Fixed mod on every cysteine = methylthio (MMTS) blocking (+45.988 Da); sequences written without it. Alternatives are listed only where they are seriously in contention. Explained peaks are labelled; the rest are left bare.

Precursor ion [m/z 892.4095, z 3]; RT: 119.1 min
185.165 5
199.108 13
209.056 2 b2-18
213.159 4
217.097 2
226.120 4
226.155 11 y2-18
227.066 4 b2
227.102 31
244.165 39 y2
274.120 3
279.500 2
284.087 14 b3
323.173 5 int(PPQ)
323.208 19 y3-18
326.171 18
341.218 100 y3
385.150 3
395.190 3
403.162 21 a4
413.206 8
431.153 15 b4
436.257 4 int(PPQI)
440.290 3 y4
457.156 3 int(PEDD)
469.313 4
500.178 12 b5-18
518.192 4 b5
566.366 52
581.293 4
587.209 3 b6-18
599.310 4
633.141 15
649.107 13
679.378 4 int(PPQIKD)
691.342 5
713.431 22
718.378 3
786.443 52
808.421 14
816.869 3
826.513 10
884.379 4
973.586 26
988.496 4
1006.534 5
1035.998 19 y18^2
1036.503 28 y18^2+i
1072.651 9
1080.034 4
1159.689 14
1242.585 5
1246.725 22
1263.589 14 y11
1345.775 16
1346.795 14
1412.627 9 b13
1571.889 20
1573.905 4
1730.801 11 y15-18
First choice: EN[-17.0265]GFSSPPQIKDEPEDDGYFVPPK (0.40)
Observed mass: 2674.207 Da

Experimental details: Sample from Homo sapiens. The sample: strain: HEK293T; material: cells (anti-FLAG immunoprecipitate); treatment: empty vector control; time: 48 h after transfection; extract: glycine eluate, trypsin digest. The proteins underwent trypsin digestion. Tandem mass spectra were obtained on Q Exactive by means of HCD fragmentation.